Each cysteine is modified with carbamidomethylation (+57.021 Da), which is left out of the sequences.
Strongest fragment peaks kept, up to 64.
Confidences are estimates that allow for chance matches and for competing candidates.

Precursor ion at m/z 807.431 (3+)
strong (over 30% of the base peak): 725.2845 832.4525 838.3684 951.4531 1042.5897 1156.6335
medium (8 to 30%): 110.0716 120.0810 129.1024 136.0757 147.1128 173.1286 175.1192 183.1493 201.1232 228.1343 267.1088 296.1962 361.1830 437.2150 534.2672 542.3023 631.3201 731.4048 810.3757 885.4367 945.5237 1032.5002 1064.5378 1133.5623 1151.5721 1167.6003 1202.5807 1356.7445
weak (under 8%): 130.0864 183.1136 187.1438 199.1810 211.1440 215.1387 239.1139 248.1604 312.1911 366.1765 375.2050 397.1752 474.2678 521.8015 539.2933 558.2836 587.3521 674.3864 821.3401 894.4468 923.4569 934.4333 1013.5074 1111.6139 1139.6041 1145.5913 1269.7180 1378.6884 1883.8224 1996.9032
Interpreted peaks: 175.1192 y1, 361.1830 y3, 474.2678 y4, 587.3521 y5, 674.3864 y6, 731.4048 y7, 832.4525 y8, 1042.5897 y10, 521.8015 y10²⁺, 1156.6335 y11, 1269.7180 y12, 1356.7445 y13, 267.1088 b2, 725.2845 b7, 838.3684 b8, 951.4531 b9, 1064.5378 b10, 1151.5721 b11, 1378.6884 b13, 1139.6041 y11-NH3, 821.3401 b8-NH3, 934.4333 b9-NH3, 1133.5623 b11-H2O, 239.1139 a2, 810.3757 a8, 923.4569 a9, 173.1286 internal IS-CO, 183.1136 internal IS-H2O, 183.1493 internal PI-CO, 187.1438 internal IT-CO, 201.1232 internal IS, 211.1440 internal PI, 215.1387 internal IT, 228.1343 internal LN, 312.1911 internal PIT, 110.0716 imm(H)
Possible peptides:
- HEETGNGLIISLNPITGSLIGER (0.99)
Mods: none
Molecular formula: C104H174N30O36
Cleavages seen: 15 of 22
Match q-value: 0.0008
Order taken from the database: H1-E2, E3-G7, P14-I15, G21-E22

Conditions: Species in the dataset: Spodoptera frugiperda and Trichoplusia ni. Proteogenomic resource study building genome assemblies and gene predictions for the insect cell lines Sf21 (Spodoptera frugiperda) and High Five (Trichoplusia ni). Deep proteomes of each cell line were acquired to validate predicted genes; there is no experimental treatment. Conditions of this sample: strain: Sf21; material: cells; extract: tryptic peptides, high pH reversed-phase prefractionated; method: MaxQuant Andromeda peak list, HCD FTMS. Cleavage enzyme: trypsin. Fragment m/z values are singly charged equivalents where a charge could be assigned, and as recorded otherwise.